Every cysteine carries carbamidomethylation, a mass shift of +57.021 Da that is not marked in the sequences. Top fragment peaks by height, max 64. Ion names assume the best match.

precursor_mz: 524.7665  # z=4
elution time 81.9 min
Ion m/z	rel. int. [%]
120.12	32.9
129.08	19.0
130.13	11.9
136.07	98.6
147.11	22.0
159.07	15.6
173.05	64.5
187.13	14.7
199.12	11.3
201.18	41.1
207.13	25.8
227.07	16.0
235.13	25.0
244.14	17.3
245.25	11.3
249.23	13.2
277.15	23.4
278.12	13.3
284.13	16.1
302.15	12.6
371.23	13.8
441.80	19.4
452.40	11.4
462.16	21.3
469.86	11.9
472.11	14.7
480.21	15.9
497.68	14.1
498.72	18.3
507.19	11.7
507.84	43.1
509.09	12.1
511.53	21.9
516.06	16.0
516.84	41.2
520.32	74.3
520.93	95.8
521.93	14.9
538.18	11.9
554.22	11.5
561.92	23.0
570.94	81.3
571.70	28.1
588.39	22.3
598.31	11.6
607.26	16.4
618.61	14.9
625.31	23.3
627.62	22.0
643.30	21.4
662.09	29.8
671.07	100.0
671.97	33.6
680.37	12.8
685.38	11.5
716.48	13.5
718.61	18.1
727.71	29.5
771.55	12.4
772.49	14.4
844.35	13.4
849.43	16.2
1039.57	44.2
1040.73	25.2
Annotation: 147.11 is y1, 284.13 is y2, 371.23 is y3, 685.38 is y5, 1039.57 is y8, 570.94 is y9++, 627.62 is y10++, 671.07 is y11++, 727.71 is y12++, 235.13 is b2, 480.21 is b5, 643.30 is b6, 129.08 is y1-H2O, 462.16 is b5-H2O, 625.31 is b6-H2O, 469.86 is b9-H2O++, 207.13 is a2, 136.07 is immonium Y, 159.07 is immonium W, 1040.73 is y8 13C
Interpretation: YAASSYLSLTPEQWKSHK
Certainty: 99%
PTMs: none | Elemental formula: C96H142N24O29 | Cleavages seen: 11 of 17 | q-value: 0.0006 | Organism: Homo sapiens

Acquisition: Sample species: Homo sapiens. Protease used: trypsin. Which instrument and fragmentation? Orbitrap Fusion and HCD. MS2 resolution: low (0.5 m/z tolerance).